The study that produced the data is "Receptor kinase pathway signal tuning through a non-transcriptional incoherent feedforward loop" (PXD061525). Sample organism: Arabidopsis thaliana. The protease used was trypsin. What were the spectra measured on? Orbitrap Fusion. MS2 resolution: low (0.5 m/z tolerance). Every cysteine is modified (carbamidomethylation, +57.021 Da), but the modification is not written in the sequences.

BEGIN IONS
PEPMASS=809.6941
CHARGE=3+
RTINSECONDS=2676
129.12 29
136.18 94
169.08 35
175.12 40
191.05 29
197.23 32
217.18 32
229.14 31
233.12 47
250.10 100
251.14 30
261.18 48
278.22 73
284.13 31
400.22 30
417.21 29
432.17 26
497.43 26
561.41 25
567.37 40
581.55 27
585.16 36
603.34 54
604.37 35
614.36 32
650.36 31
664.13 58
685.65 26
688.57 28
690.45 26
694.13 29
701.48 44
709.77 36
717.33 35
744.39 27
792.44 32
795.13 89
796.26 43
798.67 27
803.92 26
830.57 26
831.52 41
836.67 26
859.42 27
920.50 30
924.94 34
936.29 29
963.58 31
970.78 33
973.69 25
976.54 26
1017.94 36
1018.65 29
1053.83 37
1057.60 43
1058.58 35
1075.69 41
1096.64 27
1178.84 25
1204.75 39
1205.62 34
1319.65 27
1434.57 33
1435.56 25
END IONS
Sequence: NYDADTSILDDFGFYEEREK [99%]
Molecular formula: C107H151N25O40 | Calculated mass: 2426.0550 Da | Precursor error: +2.2 ppm | Explained intensity: 37% | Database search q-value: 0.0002 | Measured neutral mass: 2426.060 Da | Residues the ladder does not order: N1-Y2, A4-L9, G13-Y15, R18-K20
Peak identities: y3 432.17, y4 561.41, y5 690.45, y8 1057.60, y9 1204.75, y10 1319.65, y11 1434.57, y17++ 1017.94, y18++ 1075.69, b2 278.22, b9++ 497.43, b12++ 685.65, y1-H2O 129.12, y16-H2O++ 973.69, b9-NH3 976.54, a2 250.10, y15++ or b16-H2O++ 924.94, p-H2O+++ 803.92, Imm-Y 136.18, y8 isotope 1058.58, y9 isotope 1205.62, y11 isotope 1435.56